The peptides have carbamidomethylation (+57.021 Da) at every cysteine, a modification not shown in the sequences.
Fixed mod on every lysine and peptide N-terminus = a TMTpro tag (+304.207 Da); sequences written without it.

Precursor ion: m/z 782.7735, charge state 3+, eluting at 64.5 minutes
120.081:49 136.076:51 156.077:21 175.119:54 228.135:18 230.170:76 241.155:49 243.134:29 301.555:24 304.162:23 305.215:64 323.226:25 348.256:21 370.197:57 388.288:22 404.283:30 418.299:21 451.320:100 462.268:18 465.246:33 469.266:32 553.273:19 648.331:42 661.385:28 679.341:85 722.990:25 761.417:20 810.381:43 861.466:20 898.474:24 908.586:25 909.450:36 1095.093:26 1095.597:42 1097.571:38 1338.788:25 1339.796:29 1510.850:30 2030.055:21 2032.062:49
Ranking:
1. CVDMVVSELTSTIRK 99%
Mods: only the fixed ones | Monoisotopic mass: 2345.2944 Da | Error: +1.8 ppm | Bond coverage: 7 of 14 | Species: Rattus norvegicus | Precursor neutral mass: 2345.299 Da | Order not fixed by the main ion series: V2-D3, S7-T10, S11-R14
Assignments:
y1 451.32
b3 679.34
whole tag 305.22
b4 810.38
b5 909.45
b1 465.25
y9 M+1 1339.80
y9-NH3 2+ 661.39
y5 908.59
y9 1338.79

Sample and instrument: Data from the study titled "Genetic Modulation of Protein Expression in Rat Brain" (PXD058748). The sample derives from Rattus norvegicus. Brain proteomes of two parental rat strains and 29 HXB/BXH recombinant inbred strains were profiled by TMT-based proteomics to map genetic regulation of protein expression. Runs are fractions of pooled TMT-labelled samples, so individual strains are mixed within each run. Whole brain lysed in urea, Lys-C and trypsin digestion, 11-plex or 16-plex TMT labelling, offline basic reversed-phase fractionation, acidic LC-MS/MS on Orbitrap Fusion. Conditions of this sample: material: whole brain. The digest was prepared with trypsin. The instrument was Orbitrap Fusion, and the fragmentation method was HCD.